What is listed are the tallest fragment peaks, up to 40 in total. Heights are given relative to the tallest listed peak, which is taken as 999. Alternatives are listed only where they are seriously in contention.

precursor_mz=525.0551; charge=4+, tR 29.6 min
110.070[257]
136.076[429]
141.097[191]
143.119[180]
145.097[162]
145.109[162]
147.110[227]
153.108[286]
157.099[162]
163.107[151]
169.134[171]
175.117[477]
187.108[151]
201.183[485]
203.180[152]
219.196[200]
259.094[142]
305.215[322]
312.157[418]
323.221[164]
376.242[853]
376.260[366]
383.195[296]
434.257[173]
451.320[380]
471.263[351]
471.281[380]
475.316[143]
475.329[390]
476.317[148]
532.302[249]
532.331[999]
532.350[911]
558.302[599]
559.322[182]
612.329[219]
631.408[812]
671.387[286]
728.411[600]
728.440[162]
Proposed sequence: [iTRAQ8plex]-AVGVPVDASGLVGISPAQR
Est. probability: 90%
Modifications: an iTRAQ 8-plex tag on the N-terminus
Calculated monoisotopic mass: 2096.1897 Da
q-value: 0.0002
Precursor neutral mass: 2096.191 Da
Residues whose order the peaks leave open: A1-V2, P5-V12, P16-Q18
Assignments: 532.33 b3; 631.41 b4; 728.41 y7; 558.30 y5; 175.12 y1; 312.16 internal PVD; 471.26 y4; 671.39 y6; 475.32 b2

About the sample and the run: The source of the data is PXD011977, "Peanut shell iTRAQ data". Sample organism: Arachis hypogaea. Recorded for this sample: run type: fraction series; material: shell; extract: high-pH reversed-phase peptide fraction; itraq channels: mixed treatment conditions. Proteolysis was carried out with trypsin. MS instrument: TripleTOF 5600.